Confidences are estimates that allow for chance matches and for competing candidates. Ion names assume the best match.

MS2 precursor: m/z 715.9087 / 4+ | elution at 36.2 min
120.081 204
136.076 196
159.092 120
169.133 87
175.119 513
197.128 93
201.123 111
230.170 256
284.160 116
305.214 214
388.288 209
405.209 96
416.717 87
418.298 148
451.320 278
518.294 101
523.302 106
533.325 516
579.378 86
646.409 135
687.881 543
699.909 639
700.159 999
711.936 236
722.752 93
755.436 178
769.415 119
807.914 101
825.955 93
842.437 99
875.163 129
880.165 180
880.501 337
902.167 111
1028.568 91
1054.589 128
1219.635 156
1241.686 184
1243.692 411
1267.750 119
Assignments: 175.12 = y1, 405.21 = y3, 518.29 = y4, 418.30 = b1, 533.33 = b2, 646.41 = b3, 523.30 = b7++, 687.88 = b10++, 769.42 = b11++, 825.96 = b12++, 1028.57 = b7-NH3, 699.91 = p-CH4SO++++, 136.08 = immonium Y, 305.21 = cleaved tag, 700.16 = p-CH4SO++++ isotope
Assignment: (+304.21)-LDLAGRDLTDYLM(+15.99)K(+304.21)ILTER (0.99)
PTMs: a TMTpro tag on the N-terminus, oxidation on M13 and a TMTpro tag on K14
Chemical formula: C114[13C]14H216N28[15N]4O38S
Error: +1.1 ppm
Bonds covered: 10 of 18
Stretches of unproven order: A4-D7, L8-D10, M13-I15, T17-E18

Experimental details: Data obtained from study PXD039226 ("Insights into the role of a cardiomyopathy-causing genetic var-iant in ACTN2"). The sample is from Mus musculus. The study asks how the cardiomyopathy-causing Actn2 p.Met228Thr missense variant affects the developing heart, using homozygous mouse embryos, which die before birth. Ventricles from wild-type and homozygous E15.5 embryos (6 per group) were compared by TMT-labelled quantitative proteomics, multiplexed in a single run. Digestion of the proteins employed trypsin. Instrument | Q Exactive HF.